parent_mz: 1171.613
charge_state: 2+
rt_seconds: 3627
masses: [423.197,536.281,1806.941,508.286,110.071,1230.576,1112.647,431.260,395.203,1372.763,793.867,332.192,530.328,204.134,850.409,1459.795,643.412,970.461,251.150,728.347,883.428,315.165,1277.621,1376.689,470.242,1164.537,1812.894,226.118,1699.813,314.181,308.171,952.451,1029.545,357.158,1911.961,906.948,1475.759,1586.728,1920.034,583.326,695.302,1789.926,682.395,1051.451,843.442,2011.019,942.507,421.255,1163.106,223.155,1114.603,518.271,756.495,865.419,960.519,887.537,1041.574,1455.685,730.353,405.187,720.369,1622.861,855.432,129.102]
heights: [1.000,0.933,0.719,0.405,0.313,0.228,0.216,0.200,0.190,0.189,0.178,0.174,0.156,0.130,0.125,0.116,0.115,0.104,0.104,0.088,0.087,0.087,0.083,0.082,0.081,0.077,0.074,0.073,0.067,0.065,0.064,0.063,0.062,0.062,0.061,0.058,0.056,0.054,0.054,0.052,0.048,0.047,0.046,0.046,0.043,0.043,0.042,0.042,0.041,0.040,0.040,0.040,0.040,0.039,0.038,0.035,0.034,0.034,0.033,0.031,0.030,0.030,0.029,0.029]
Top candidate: N[Deamidated]GLHLPSYSPYPQMIIVVQGK (confidence 80%)
Neutral mass: 2341.211 Da
Fragment matches:
| m/z | ion |
|---|---|
| 204.134 | y2 +GK |
| 332.192 | y3 +Q |
| 431.260 | y4 +V |
| 530.328 | y5 +V |
| 643.412 | y6 +I |
| 756.495 | y7 +I |
| 887.537 | y8 +M |
| 1112.647 | y10 +PQ |
| 1372.763 | y12 +PY |
| 1459.795 | y13 +S |
| 1622.861 | y14 +Y |
| 1806.941 | y16 +PS |
| 1920.034 | y17 +L |
| 960.519 | y17++ |
| 423.197 | b4 |
| 536.281 | b5 +L |
| 720.369 | b7 +PS |
| 883.428 | b8 +Y |
| 970.461 | b9 +S |
| 1230.576 | b11 +PY |
| 1455.685 | b13 +PQ |
| 728.347 | b13++ |
| 1586.728 | b14 +M |
| 793.867 | b14++ |
| 1699.813 | b15 +I |
| 850.409 | b15++ |
| 1812.894 | b16 +I |
| 906.948 | b16++ |
| 1911.961 | b17 +V |
| 2011.019 | b18 +V |
| 129.102 | y1-H2O |
| 314.181 | y3-H2O |
| 315.165 | y3-NH3 |
| 1789.926 | y16-NH3 |
| 405.187 | b4-H2O |
| 518.271 | b5-H2O |
| 865.419 | b8-H2O |
| 952.451 | b9-H2O |
| 395.203 | a4 |
| 508.286 | a5 |
| 855.432 | a8 |
| 1163.106 | prec-NH3++ |
| 223.155 | int(LH-CO) |
| 226.118 | int(PQ) |
| 251.150 | int(LH) |
| 308.171 | int(GLH) |
| 357.158 | int(PQM) |
| 421.255 | int(GLHL) |
| 470.242 | int(PQMI) |
| 583.326 | int(PQMII) |
| 682.395 | int(PQMIIV) |
| 695.302 | int(PSYSPY) |
| 730.353 | int(PYPQMI) |
| 110.071 | immonium H |

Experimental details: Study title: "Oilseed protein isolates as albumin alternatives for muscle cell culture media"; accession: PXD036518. Experimental condition: organism: Glycine max; material: soybean protein isolate; extract: alkaline extraction, acid precipitation, soluble at pH 7.2, ultrafiltration 3 kDa. Proteins were digested with trypsin. Acquisition details: instrument Orbitrap Exploris 480, fragmentation HCD.